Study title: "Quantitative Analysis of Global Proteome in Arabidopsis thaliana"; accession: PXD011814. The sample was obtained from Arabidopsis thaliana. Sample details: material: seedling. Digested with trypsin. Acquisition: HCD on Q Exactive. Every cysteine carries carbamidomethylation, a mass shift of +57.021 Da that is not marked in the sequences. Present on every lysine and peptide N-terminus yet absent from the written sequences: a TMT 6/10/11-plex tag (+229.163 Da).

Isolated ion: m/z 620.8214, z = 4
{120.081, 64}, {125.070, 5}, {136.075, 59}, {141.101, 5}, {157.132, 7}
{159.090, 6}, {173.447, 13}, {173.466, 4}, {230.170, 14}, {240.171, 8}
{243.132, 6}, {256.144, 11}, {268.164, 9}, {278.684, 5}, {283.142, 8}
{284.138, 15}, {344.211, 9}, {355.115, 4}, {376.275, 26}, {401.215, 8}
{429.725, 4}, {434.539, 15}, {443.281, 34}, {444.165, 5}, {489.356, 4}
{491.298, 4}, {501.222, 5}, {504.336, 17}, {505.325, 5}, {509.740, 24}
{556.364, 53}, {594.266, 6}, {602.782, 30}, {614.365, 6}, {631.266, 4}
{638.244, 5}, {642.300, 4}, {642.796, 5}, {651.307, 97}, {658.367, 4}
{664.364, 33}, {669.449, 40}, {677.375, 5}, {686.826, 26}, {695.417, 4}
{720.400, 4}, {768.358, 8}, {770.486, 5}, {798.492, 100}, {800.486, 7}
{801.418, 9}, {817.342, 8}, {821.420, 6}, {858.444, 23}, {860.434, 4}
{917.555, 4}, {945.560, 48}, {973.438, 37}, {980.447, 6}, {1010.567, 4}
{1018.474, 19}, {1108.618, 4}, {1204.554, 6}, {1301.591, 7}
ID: NVLLEFYAPWCGHCQK
Reliability: 50%
Alternative assignments: NVLIEFYAPWCGHCQK (prob. 50%)
The I/L forms fit the peaks equally well.
Precursor neutral mass: 2479.256 Da
Marked peaks, taking the likeliest candidate:
120.081 → imm. F
136.075 → imm. Y
159.090 → imm. W
230.170 → cleaved tag
243.132 → LE internal
256.144 → PW-28 internal
284.138 → PW internal
344.211 → b1
355.115 → CGH internal
376.275 → y1
401.215 → y4^2
429.725 → y5^2
434.539 → y8^3
443.281 → b2
501.222 → y6-17^2
504.336 → y2
509.740 → y6^2
556.364 → b3
594.266 → y7-17^2
602.782 → y7^2
642.300 → y13^3
642.796 → y8-17^2
651.307 → y8^2
664.364 → y3
669.449 → b4
686.826 → y9^2
768.358 → y10^2
798.492 → b5
801.418 → y4
858.444 → y5
945.560 → b6
980.447 → b14-17^2
1018.474 → y6
1108.618 → b7
1204.554 → y7